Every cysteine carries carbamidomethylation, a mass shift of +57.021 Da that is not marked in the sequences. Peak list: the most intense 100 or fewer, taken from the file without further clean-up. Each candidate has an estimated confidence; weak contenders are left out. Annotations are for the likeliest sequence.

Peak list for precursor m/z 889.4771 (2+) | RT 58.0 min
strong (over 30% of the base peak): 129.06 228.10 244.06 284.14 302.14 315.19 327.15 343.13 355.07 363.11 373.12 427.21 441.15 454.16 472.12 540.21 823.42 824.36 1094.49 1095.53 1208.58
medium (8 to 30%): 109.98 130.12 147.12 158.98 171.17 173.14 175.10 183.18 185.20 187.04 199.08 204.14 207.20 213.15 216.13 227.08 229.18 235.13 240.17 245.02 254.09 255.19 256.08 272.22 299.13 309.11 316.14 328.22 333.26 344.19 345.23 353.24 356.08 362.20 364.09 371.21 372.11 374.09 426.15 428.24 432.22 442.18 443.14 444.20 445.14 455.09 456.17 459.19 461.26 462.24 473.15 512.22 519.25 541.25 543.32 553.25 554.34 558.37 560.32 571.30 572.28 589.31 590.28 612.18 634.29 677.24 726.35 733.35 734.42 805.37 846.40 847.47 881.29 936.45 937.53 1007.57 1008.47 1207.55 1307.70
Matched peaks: 147.12 [y1 +K]; 362.20 [y4 +SGA]; 461.26 [y5 +V]; 589.31 [y6 +Q]; 726.35 [y7 +H]; 823.42 [y8 +P]; 936.45 [y9 +L]; 1007.57 [y10 +A]; 1094.49 [y11 +S]; 1207.55 [y12 +I]; 302.14 [b3 +EDG]; 373.12 [b4 +A]; 472.12 [b5 +V]; 571.30 [b6 +V]; 129.06 [y1-H2O]; 805.37 [y8-H2O]; 227.08 [b2-H2O]; 284.14 [b3-H2O]; 355.07 [b4-H2O]; 454.16 [b5-H2O]; 553.25 [b6-H2O]; 937.53 [b10-H2O]; 543.32 [a6]; 444.20 [a5 or y5-NH3]; 109.98 [immonium H]; 374.09 [b4 13C]; 455.09 [b5-H2O 13C]; 473.15 [b5 13C]; 590.28 [y6 13C]
Ranked matches: {"EDGAVVISALPHQVSGAK": "99%"}
Modifications: none | Formula: C77H128N22O26 | Calculated monoisotopic mass: 1776.9370 Da | Error: +1.5 ppm | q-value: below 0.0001 | Observed mass: 1776.940 Da | Order taken from the database: E1-G3, S15-A17

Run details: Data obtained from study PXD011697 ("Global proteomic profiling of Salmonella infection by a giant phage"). Taxon: Salmonella phage SPN3US. The sample: material: cells; medium: M9CA medium with glucose. The proteins were cleaved with trypsin. Which instrument? Orbitrap Fusion Lumos. Fragment masses are of low resolution, good to about 0.5 m/z.